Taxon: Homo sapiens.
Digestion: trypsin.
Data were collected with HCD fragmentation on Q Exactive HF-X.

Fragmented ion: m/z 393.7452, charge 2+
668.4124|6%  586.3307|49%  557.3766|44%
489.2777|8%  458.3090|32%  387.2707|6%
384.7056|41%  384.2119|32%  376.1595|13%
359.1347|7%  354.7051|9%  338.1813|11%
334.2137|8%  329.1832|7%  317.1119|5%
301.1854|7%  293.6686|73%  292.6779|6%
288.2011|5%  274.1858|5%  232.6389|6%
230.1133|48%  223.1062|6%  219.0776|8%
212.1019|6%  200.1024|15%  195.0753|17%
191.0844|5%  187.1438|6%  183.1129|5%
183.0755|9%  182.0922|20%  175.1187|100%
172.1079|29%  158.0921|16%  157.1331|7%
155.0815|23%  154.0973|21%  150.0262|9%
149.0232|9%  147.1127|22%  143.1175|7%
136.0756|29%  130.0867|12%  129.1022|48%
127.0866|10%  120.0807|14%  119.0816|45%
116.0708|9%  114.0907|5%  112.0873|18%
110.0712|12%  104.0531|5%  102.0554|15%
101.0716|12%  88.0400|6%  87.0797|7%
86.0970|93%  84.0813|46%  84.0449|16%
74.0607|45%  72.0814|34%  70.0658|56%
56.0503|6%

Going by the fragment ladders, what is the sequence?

Neutral mass 785.476 Da (precursor m/z 393.7452, 2+).

Reading from the C-terminal end, the y series starts at water plus a proton (19.018):
y1 175.1187: +156.1009 = R
y2 274.1858: +99.0671 = V
y3 387.2707: +113.0849 = L/I
y4 458.3090: +71.0383 = A
y5 557.3766: +99.0676 = V
Mass difference, last y ion to MH+: 229.11 = a gap (could be Q + T, in either order)

Start at 1.007 (a proton) and follow the b series from the N-terminus:
b2 230.1133: +229.1060 = a gap (could be Q + T, in either order)
b3 329.1832: +99.0699 = V

These steps get as far as <gap 229.1060>VALVR, leaving the gaps open. Mass does not tell L from I, so L stands for either.

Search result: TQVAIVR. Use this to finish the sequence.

229.1060 = TQ (calculated 229.106)
Whole peptide: calculated 785.476 Da, measured 785.476.

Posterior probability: 0.99
Assignments: 72.0814 (immonium V), 74.0607 (a(1)), 84.0449 (immonium Q-NH3), 86.0970 (immonium L/I), 101.0716 (immonium Q), 112.0873 (immonium R-NH3), 158.0921 (y(1)-NH3), 175.1187 (y(1)), 212.1019 (b(2)-H2O), 230.1133 (b(2)), 274.1858 (y(2)), 301.1854 (a(3)), 329.1832 (b(3)), 387.2707 (y(3)), 458.3090 (y(4)), 557.3766 (y(5)), 668.4124 (y(6)-NH3)